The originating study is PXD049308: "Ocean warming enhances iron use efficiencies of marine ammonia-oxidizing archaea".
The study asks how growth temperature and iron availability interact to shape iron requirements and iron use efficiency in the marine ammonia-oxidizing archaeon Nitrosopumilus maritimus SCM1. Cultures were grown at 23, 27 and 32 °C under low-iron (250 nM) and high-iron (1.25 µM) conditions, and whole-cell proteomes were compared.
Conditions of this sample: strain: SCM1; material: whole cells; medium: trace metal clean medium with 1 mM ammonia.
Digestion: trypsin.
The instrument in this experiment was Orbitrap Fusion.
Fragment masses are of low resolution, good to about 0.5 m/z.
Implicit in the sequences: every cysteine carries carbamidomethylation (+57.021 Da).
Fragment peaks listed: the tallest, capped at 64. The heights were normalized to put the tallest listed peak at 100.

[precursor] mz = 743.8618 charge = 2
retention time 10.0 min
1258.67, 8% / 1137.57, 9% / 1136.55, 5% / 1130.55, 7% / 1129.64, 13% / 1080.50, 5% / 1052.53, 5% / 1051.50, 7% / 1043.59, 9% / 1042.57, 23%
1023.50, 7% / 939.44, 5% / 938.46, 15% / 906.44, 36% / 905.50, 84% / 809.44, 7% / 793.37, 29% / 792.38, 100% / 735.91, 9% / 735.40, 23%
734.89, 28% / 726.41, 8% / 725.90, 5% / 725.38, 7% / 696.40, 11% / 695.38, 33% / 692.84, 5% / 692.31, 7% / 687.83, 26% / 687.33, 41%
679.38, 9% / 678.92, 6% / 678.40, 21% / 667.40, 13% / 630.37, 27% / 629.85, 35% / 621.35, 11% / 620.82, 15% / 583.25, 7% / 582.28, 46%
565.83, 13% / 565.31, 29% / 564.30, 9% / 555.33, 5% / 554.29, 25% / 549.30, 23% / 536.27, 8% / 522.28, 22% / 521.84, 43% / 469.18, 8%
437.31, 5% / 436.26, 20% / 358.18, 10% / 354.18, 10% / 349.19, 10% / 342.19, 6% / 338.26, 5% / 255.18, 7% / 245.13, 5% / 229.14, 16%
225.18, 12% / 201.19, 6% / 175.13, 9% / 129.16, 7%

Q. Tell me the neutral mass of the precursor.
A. 1485.709 Da, i.e. (m/z − 1.00728) × 2.

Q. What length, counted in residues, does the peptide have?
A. 13 residues long.

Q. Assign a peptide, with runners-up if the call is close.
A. IDESHINEISSSR - confident

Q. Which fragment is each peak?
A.
ion	m/z
y1	175.13
y3	349.19
y4	436.26
y5	549.30
y6	678.40
y7	792.38
y8	905.50
y9	1042.57
y9^2	521.84
y10	1129.64
y10^2	565.31
y11	1258.67
y11^2	629.85
y12^2	687.33
b2	229.14
b3	358.18
b5	582.28
b6	695.38
b7	809.44
b8	938.46
b9	1051.50
y2-17	245.13
y11-18^2	620.82
b5-18	564.30
a2	201.19
a5	554.29
a6	667.40
a9	1023.50
precursor-18^2	734.89
y4 M+1	437.31
b5 M+1	583.25
b6 M+1	696.40
y7 M+1	793.37
y8 M+1	906.44
b8 M+1	939.44
y9 M+1	1043.59
b9 M+1	1052.53
y10 M+1	1130.55

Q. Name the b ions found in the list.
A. b2, b3, b5, b6, b7, b8 and b9.